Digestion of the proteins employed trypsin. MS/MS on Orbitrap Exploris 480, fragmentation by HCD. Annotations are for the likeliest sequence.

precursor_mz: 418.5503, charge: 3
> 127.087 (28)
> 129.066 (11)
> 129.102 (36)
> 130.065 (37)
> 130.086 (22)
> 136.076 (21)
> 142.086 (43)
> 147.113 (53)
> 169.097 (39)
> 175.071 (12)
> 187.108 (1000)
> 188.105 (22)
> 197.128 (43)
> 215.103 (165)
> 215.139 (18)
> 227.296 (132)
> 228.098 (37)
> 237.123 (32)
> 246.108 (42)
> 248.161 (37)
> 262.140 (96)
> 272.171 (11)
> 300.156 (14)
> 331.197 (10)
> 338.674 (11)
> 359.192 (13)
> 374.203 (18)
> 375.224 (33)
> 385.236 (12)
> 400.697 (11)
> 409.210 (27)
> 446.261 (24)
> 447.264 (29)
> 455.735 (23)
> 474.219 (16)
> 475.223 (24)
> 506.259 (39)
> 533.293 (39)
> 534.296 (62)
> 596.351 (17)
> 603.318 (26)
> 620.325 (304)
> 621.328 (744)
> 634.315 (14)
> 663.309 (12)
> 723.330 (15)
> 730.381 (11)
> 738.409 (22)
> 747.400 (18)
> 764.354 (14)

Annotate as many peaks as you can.
y1 +K = 147.113, y2 +T = 248.161, y5 +N(+0.98)RD = 634.315, y6 +I = 747.400, y6++ = 374.203, y7++ +Y = 455.735, y8++ +T = 506.259, b5 = 620.325, y1-H2O = 129.102, y1-NH3 = 130.086, a2 = 215.139, imm Y = 136.076

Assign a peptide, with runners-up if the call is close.
EITYIN(+0.98)RDTK, 95%

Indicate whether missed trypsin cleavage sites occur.
1: after R7.